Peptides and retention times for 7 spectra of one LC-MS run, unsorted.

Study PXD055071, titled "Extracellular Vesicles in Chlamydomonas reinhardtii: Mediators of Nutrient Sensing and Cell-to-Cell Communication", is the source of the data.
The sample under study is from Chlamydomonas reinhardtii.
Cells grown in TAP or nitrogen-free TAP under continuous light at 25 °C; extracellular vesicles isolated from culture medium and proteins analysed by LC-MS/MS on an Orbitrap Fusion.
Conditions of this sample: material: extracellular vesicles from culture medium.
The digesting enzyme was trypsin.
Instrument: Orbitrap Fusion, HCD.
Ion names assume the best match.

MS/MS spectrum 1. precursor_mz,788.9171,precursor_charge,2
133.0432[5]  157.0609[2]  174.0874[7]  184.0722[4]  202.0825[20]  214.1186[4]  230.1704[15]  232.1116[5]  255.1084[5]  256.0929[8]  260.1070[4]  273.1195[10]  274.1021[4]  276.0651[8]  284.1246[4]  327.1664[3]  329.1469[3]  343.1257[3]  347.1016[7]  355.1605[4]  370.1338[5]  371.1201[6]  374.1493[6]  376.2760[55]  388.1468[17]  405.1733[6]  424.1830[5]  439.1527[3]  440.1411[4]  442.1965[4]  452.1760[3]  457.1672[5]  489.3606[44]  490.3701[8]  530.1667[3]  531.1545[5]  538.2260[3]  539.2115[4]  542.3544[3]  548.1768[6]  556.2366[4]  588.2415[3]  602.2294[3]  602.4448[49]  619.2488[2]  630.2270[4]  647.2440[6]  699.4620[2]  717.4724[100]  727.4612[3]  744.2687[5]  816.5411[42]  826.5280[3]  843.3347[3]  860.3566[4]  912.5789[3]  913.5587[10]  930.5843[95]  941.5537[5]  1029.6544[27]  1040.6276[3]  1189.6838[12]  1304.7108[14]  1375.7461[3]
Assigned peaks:
ion	m/z
y1 +K[+229.1629]	376.2760
y2 +L	489.3606
y3 +L	602.4448
y4 +D	717.4724
y5 +V	816.5411
y6 +N	930.5843
y7 +V	1029.6544
y8 +C[+57.0215]	1189.6838
y9 +D	1304.7108
y10 +A	1375.7461
b2 +NS	202.0825
b3 +A	273.1195
b4 +D	388.1468
b5 +C[+57.0215]	548.1768
b6 +V	647.2440
b8 +NV	860.3566
y4-H2O	699.4620
y6-H2O	912.5789
y6-NH3	913.5587
b2-H2O	184.0722
b3-H2O	255.1084
b3-NH3	256.0929
b4-H2O	370.1338
b4-NH3	371.1201
b5-H2O	530.1667
b5-NH3	531.1545
b7-NH3	744.2687
b8-NH3	843.3347
a2	174.0874
a6	619.2488
int. VN	214.1186
int. C[+57.0215]V-CO	232.1116
int. C[+57.0215]V	260.1070
int. SAD	274.1021
int. DC[+57.0215]	276.0651
int. NVD	329.1469
int. ADC[+57.0215]	347.1016
int. C[+57.0215]VN	374.1493
imm C(cam)	133.0432
tag ion	230.1704
ID: NSADC[+57.0215]VNVDLLK[+229.1629] - near certain
tR = 22.6 min

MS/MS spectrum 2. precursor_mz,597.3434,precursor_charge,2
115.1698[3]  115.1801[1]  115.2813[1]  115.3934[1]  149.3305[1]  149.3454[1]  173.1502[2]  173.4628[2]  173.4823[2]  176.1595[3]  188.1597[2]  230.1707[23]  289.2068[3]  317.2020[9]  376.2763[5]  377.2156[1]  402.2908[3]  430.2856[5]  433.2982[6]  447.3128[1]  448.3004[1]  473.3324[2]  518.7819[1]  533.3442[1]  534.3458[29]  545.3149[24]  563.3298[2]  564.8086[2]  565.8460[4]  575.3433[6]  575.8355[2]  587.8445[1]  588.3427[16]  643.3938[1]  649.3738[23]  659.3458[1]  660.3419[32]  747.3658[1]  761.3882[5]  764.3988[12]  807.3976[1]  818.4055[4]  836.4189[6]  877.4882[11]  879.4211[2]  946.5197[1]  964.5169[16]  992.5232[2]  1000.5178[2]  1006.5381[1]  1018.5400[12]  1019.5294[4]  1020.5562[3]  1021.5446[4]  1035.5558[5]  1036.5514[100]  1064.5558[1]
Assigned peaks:
ion	m/z
y1 +K[+229.1629]	376.2763
y2 +G	433.2982
y3 +T	534.3458
y4 +D	649.3738
y5 +D	764.3988
y6 +L	877.4882
b1 +[+229.1629]-S	317.2020
b2 +L	430.2856
b3 +D	545.3149
b4 +D	660.3419
b5 +T	761.3882
b6 +G	818.4055
y5-NH3	747.3658
a1	289.2068
a2	402.2908
precursor-H2O++	588.3427
tag ion	230.1707
ID: [+229.1629]-SLDDTGK[+229.1629] - near certain
tR = 10.9 min

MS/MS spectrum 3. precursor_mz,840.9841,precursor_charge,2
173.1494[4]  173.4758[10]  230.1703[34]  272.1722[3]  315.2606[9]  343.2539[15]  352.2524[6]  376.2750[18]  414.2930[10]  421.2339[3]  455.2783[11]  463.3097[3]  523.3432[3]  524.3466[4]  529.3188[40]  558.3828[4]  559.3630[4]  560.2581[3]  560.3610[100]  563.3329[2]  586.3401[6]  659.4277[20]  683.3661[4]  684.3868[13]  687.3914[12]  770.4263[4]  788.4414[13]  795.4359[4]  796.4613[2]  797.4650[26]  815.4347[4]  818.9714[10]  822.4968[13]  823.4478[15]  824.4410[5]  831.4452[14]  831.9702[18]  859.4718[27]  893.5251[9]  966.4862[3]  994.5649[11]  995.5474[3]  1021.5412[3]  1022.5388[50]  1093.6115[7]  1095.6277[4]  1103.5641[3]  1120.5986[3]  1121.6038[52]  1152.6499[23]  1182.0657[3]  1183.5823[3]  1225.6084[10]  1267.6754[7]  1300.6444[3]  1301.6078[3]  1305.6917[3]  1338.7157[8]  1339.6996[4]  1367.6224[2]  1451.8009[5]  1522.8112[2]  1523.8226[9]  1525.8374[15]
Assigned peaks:
ion	m/z
y1 +K[+229.1629]	376.2750
y2 +S	463.3097
y3 +P	560.3610
y4 +V	659.4277
y5 +Y	822.4968
y6 +A	893.5251
y7 +T	994.5649
y8 +T	1095.6277
y9 +G	1152.6499
y10 +D	1267.6754
y11 +A	1338.7157
b1 +[+229.1629]-L	343.2539
b2 +A	414.2930
b3 +D	529.3188
b4 +G	586.3401
b5 +T	687.3914
b6 +T	788.4414
b7 +A	859.4718
b8 +Y	1022.5388
b9 +V	1121.6038
b11 +PS	1305.6917
b6-H2O	770.4263
a1	315.2606
a9	1093.6115
precursor-H2O++	831.9702
tag ion	230.1703
ID: [+229.1629]-LADGTTAYVPSK[+229.1629] - near certain
tR = 20.5 min

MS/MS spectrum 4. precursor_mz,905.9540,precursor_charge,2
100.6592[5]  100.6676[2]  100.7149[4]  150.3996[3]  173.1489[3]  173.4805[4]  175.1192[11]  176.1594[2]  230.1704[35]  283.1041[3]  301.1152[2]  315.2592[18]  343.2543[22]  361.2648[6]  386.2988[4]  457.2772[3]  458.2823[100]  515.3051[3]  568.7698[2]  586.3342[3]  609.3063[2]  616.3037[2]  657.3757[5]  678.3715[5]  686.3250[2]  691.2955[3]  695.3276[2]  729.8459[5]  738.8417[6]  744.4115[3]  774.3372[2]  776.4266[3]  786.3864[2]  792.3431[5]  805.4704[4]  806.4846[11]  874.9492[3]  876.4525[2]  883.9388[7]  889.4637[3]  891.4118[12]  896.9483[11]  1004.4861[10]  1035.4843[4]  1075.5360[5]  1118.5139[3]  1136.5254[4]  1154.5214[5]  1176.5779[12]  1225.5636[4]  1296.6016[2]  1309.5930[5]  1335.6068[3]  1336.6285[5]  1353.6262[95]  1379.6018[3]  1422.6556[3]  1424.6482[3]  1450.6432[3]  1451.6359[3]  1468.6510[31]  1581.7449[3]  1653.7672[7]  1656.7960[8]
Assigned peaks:
ion	m/z
y1 +R	175.1192
y8	776.4266
y11 +SC[+57.0215]M	1154.5214
y12 +A	1225.5636
y13 +A	1296.6016
y14 +G	1353.6262
y15 +N[+0.9840]	1468.6510
b1 +[+229.1629]-I	343.2543
b2 +N[+0.9840]	458.2823
b3 +G	515.3051
b4 +A	586.3342
b5 +A	657.3757
b6 +S	744.4115
b8 +C[+57.0215]M	1035.4843
b9 +T	1136.5254
b11 +LS	1336.6285
y9-H2O	889.4637
y11-H2O++	568.7698
y14-H2O	1335.6068
y15-H2O	1450.6432
y15-NH3	1451.6359
b9-H2O	1118.5139
a1	315.2592
precursor-H2O++	896.9483
tag ion	230.1704
ID: [+229.1629]-IN[+0.9840]GAASC[+57.0215]MTLSGTAAR - near certain
tR = 18.2 min

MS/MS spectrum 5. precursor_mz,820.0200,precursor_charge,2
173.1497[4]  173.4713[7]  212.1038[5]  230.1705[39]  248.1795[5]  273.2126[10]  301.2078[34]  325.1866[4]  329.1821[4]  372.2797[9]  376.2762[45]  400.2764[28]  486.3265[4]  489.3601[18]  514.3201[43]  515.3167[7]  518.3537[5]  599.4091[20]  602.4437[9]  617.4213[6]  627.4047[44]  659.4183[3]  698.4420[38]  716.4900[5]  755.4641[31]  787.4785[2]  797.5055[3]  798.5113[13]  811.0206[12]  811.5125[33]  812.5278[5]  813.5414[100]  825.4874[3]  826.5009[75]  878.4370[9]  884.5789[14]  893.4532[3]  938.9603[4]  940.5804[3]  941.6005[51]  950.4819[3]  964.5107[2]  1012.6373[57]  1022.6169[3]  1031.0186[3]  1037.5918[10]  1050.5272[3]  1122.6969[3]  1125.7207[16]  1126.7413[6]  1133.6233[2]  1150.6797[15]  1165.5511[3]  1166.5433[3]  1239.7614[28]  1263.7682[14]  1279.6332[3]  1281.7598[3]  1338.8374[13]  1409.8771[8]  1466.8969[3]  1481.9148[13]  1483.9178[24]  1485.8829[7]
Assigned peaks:
ion	m/z
y1 +K[+229.1629]	376.2762
y2 +L	489.3601
y3 +L	602.4437
y4 +N	716.4900
y5 +P	813.5414
y6 +A	884.5789
y7 +G	941.6005
y8 +A	1012.6373
y9 +I	1125.7207
y10 +N	1239.7614
y11 +V	1338.8374
b1 +[+229.1629]-A	301.2078
b2 +V	400.2764
b3 +N	514.3201
b4 +I	627.4047
b5 +A	698.4420
b6 +G	755.4641
b7 +A	826.5009
b9 +PN	1037.5918
b10 +L	1150.6797
b11 +L	1263.7682
a1	273.2126
a2	372.2797
a3	486.3265
a4	599.4091
precursor-H2O++	811.0206
precursor-NH3++	811.5125
int. PN	212.1038
int. PNL	325.1866
tag ion	230.1705
ID: [+229.1629]-AVNIAGAPNLLK[+229.1629] - near certain
tR = 28.4 min

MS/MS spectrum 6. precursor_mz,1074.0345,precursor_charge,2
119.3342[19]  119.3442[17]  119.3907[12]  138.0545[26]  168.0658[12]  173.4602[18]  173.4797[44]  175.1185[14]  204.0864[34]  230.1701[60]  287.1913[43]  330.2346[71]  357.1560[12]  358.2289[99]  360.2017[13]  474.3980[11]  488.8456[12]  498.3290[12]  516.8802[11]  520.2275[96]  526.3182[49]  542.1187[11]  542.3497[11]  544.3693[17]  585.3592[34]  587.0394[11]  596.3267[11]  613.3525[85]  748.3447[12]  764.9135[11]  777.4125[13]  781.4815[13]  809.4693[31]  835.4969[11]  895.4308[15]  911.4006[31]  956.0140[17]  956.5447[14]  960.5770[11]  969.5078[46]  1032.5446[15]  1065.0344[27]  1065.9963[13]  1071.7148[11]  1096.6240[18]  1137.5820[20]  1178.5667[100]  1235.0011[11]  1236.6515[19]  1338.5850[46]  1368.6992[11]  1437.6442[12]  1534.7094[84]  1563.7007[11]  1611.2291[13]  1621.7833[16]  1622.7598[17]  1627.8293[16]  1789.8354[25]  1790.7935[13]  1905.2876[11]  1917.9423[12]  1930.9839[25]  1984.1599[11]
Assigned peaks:
ion	m/z
y1 +R	175.1185
y3 +QG	360.2017
y4 +C[+57.0215]	520.2275
y6 +LD	748.3447
y7 +Y	911.4006
y10 +PAV	1178.5667
y11 +C[+57.0215]	1338.5850
y12 +V	1437.6442
y13 +P	1534.7094
y16 +PAS	1789.8354
y16++	895.4308
b1 +[+229.1629]-G	287.1913
b2 +A	358.2289
b4 +PA	526.3182
b5 +S	613.3525
b7 +PV	809.4693
b8 +C[+57.0215]	969.5078
b10 +PA	1137.5820
b11 +V	1236.6515
b14 +YLD	1627.8293
a2	330.2346
precursor-H2O++	1065.0344
int. PVC[+57.0215]	357.1560
tag ion	230.1701
ID: [+229.1629]-GAPASPVC[+57.0215]PAVYLDC[+57.0215]QGR - near certain
tR = 24.1 min

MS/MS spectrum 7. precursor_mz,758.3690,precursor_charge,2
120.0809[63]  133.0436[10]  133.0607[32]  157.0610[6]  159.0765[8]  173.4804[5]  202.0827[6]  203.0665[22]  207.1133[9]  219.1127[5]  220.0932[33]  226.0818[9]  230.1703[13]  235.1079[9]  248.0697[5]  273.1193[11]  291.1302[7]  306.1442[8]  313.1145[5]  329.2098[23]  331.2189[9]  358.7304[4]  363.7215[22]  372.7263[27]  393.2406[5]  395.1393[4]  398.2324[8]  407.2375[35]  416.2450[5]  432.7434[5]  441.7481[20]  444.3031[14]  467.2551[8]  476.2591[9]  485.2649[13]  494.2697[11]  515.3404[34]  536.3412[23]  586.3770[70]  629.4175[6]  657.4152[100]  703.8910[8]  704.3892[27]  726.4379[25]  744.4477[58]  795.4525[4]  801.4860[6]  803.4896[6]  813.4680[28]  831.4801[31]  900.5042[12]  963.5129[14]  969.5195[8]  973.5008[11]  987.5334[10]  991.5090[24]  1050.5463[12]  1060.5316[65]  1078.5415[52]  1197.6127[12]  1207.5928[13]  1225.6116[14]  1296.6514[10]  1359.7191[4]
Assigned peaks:
ion	m/z
y1 +N	133.0607
y2 +S	220.0932
y3 +A	291.1302
b1 +[+229.1629]-T	331.2189
b2 +L	444.3031
b3 +A	515.3404
b4 +A	586.3770
b5 +A	657.4152
b6 +S	744.4477
b7 +S	831.4801
b8 +C[+57.0215]	991.5090
b9 +S	1078.5415
b10 +F	1225.6116
b11 +A	1296.6514
y2-H2O	202.0827
y2-NH3	203.0665
y3-H2O	273.1193
b6-H2O	726.4379
b7-H2O	813.4680
b8-H2O	973.5008
b9-H2O	1060.5316
b10-H2O	1207.5928
a5	629.4175
a7	803.4896
a8	963.5129
a9	1050.5463
a10	1197.6127
int. AS	159.0765
int. SF-CO	207.1133
int. FA	219.1127
int. SF	235.1079
int. SC[+57.0215]	248.0697
int. SFA	306.1442
int. C[+57.0215]SF	395.1393
imm F	120.0809
imm C(cam)	133.0436
tag ion	230.1703
ID: [+229.1629]-TLAAASSC[+57.0215]SFASN - near certain
tR = 17.1 min